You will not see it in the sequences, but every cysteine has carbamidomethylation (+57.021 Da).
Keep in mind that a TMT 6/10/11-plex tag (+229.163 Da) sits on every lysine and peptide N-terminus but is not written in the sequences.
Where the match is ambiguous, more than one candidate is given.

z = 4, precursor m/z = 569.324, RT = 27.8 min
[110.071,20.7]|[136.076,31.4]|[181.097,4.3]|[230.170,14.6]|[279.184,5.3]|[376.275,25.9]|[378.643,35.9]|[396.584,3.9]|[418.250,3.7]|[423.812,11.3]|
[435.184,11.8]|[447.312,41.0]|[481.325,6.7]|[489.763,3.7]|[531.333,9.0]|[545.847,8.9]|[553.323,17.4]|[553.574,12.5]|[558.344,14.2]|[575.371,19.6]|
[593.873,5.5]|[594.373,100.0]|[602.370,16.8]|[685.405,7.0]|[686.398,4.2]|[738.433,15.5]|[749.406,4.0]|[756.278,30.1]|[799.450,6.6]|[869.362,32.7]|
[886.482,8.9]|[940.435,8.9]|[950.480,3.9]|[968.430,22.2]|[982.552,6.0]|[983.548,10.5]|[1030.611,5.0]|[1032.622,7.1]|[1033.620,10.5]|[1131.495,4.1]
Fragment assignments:
594.373,y6(2+)
376.275,y1
110.071,imm H
553.323,p-CH4SO(4+)
602.370,b4
230.170,whole tag
553.574,p-CH4SO(4+) 13C
423.812,y3(2+)
531.333,b3
545.847,y5(2+)
886.482,b7-CH4SO
685.405,b5-CH4SO
481.325,y4(2+)
799.450,b6-CH4SO
749.406,b5
396.584,y6(3+)
950.480,b7
418.250,b2
Candidate peptides: {"TSLAM[Oxidation]NSHPEDLKK": 0.99}
Calculated monoisotopic mass: 2273.2658 Da
Cleavages seen: 10 of 13
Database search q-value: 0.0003
Neutral mass: 2273.267 Da
Stretches of unproven order: T1-S2, N6-S7, L12-K13

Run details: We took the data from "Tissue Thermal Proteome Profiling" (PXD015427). The sample is from Rattus norvegicus. Digestion protease: trypsin. Mass spectrometer Q Exactive, fragmentation HCD.